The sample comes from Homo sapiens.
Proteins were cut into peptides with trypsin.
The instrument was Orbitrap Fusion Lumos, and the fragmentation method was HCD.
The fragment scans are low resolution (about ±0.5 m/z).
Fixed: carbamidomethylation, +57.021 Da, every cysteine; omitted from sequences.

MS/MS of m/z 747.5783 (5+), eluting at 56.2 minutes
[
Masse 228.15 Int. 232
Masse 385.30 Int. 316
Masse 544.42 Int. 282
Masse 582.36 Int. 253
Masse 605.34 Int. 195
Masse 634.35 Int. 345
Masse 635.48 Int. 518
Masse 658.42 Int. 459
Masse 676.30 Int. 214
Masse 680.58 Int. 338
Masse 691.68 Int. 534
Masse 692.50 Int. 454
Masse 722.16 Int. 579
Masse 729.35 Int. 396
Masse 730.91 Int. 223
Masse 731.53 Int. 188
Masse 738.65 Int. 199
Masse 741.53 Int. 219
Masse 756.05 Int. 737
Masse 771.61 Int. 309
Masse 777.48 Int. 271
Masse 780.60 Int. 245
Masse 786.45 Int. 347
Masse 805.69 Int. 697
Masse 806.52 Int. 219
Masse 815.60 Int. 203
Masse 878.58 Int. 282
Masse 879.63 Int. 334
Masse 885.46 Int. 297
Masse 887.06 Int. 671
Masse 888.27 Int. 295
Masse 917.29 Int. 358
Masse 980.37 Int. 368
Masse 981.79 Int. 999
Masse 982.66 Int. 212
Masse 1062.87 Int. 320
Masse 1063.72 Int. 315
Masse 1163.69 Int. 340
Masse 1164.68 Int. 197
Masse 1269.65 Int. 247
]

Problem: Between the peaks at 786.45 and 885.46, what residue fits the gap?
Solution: Subtraction gives 99.01, which matches the residue mass of valine (V) (99.07).

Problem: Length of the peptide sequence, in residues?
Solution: 33 residues in total.

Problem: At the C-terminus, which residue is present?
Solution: Arginine [R].

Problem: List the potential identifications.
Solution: KPPVFDQHLTPVTVSEGEYVQLSCHVQGSEPIR (very high, 99%)

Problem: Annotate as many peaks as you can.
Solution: y3 385.30, y6 658.42, y7 786.45, y8 885.46, y11 1269.65, y11++ 635.48, y13++ 756.05, y14++ 805.69, y15++ 887.06, y17++ 980.37, b10 1163.69, b10++ 582.36, b12++ 680.58, b13++ 730.91, b14++ 780.60, b17++ 917.29, b18++ 981.79, b16-H2O++ 879.63, b10 iso1 1164.68

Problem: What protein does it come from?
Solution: Titin (TTN, Q8WZ42), residues 9271 to 9303.

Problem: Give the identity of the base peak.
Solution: m/z 981.79 is identified as b18++, representing the first 18 residues (KPPVFDQHLTPVTVSEGE), charge 2+.

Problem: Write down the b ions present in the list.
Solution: b10, b12, b13, b14, b17 and b18.

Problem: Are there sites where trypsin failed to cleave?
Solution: There are none.